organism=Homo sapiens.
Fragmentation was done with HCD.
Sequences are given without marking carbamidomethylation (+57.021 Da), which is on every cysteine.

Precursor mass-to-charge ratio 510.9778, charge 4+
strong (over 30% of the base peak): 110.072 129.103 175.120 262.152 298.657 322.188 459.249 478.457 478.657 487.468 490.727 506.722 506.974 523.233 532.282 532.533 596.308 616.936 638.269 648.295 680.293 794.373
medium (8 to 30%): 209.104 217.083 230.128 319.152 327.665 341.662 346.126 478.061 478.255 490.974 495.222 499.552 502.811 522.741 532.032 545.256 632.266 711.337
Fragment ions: y1 +R (175.120) | y2 +F (322.188) | y3 +H (459.249) | y3^2 (230.128) | y4 +H (596.308) | y4^2 (298.657) | y5 +D (711.337) | y8^2 +SVM(ox) (522.741) | y11^2 +AED (680.293) | y12^3 +H (499.552) | y13^3 +A (523.233) | y16^3 +SEE (638.269) | b5 (545.256) | b6^2 +H (341.662) | y6-CH4SO (794.373) | y11-CH4SO^2 (648.295) | precursor-NH3^4 (506.722) | internal AH (209.104) | internal SE (217.083) | internal SEE (346.126) | H immonium (110.072) | precursor-NH3^4 isotope (506.974)
Match: KSEEAHAEDSVM(ox)DHHFR
Chance of being right: 0.99
Mods: oxidation on M12 | Molecular formula: C84H125N27O31S | Calculated monoisotopic mass: 2039.8756 Da | Mass error: +3.2 ppm | Matched intensity: 59%